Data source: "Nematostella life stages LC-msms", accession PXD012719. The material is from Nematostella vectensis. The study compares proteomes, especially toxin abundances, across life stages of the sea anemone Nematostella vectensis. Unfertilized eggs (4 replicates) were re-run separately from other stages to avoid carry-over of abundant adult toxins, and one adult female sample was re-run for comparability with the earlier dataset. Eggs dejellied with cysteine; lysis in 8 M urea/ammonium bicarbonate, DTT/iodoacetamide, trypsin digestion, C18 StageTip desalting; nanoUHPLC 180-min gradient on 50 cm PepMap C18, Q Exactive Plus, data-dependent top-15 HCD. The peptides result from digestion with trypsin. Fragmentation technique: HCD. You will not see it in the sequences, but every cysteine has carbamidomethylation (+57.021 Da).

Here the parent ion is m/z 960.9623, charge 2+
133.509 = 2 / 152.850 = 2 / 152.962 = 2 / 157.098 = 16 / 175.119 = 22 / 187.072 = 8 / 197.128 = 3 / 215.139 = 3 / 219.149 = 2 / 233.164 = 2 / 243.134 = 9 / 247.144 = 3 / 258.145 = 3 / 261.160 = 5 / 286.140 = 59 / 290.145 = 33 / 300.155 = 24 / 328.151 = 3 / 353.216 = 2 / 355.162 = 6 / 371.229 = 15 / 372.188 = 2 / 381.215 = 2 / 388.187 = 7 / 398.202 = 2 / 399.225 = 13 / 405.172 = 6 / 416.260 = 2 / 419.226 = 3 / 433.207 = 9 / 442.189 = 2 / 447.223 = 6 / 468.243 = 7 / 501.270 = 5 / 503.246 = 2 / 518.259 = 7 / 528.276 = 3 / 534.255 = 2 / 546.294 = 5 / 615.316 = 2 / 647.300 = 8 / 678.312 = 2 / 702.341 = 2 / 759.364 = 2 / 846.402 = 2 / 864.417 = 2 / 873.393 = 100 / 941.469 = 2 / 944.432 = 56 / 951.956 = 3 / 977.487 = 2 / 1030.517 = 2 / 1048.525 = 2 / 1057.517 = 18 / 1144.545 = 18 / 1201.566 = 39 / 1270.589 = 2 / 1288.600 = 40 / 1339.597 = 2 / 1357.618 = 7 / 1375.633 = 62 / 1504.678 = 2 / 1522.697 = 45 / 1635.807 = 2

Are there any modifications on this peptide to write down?
No, there is none to report.

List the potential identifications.
- VGEIFSSGSLAPEELDDR | secure

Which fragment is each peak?
b2 157.10; y1 175.12; internal GE 187.07; internal EI-CO 215.14; internal IF-CO 233.16; internal EI 243.13; a3 258.15; internal IF 261.16; b3 286.14; y2 290.15; internal GEI 300.16; a4 371.23; b4-H2O 381.22; b4 399.23; y3 405.17; internal GEIF 447.22; y4 518.26; b5-H2O 528.28; b5 546.29; b6-H2O 615.32; y5 647.30; b7-H2O 702.34; b8-H2O 759.36; b9-H2O 846.40; b9 864.42; y7 873.39; y8 944.43; precursor-H2O 2+ 951.96; b10 977.49; b11-H2O 1030.52; b11 1048.53; y9 1057.52; y10 1144.55; y11 1201.57; y12-H2O 1270.59; y12 1288.60; y13-H2O 1357.62; y13 1375.63; y14-H2O 1504.68; y14 1522.70

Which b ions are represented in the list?
b2, b3, b4, b5, b9, b10 and b11.

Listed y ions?
y1, y2, y3, y4, y5, y7, y8, y9, y10, y11, y12, y13 and y14.

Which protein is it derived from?
RRM domain-containing protein (NEMVEDRAFT_v1g209974, A7SC28), residues 27 to 44.

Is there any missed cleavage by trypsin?
It has none.